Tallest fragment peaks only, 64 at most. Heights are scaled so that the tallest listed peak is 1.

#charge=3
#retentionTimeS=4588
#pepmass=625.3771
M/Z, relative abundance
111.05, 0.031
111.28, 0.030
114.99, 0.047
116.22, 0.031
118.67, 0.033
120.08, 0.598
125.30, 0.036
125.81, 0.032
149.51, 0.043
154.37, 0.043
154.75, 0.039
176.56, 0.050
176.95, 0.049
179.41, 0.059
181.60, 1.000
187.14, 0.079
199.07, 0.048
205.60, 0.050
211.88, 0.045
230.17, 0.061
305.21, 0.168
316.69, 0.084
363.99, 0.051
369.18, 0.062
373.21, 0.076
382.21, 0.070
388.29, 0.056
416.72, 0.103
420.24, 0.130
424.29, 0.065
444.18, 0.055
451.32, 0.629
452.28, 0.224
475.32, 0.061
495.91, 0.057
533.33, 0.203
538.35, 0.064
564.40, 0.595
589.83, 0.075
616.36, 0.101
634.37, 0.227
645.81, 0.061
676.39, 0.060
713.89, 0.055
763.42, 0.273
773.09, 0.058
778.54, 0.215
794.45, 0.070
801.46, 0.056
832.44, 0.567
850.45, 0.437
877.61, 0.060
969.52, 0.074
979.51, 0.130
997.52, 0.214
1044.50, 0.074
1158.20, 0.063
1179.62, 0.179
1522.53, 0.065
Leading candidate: [TMTpro]-DLTESFVTILK[TMTpro] - 0.99
Modifications: a TMTpro tag on the N-terminus and a TMTpro tag on K11
Chemical formula: C74[13C]14H146N14[15N]4O25
Theoretical neutral mass: 1873.1058 Da
Mass error: +2.0 ppm
Explained intensity: 58%
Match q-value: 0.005
Protein: AP-4 complex subunit epsilon-1 (Ap4e1, Q80V94)
Protein positions: 241-251
Species: Mus musculus
Neutral mass: 1873.109 Da
Fragment assignments:
immonium F 120.08
intact tag 305.21
b1 420.24
y1 451.32
b2 533.33
y2 564.40
b3-H2O 616.36
b3 634.37
b4 763.42
y4 778.54
b5-H2O 832.44
b5 850.45
y5 877.61
a6 969.52
b6-H2O 979.51
b6 997.52
b8-H2O 1179.62

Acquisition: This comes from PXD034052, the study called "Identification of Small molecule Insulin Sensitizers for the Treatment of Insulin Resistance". The sample was prepared from Mus musculus. Conditions of this sample: multiplex: pooled TMTpro-16plex channels of mixed experimental conditions. Peptides were produced with trypsin as the protease. MS2 spectra: HCD, acquired on Orbitrap Eclipse.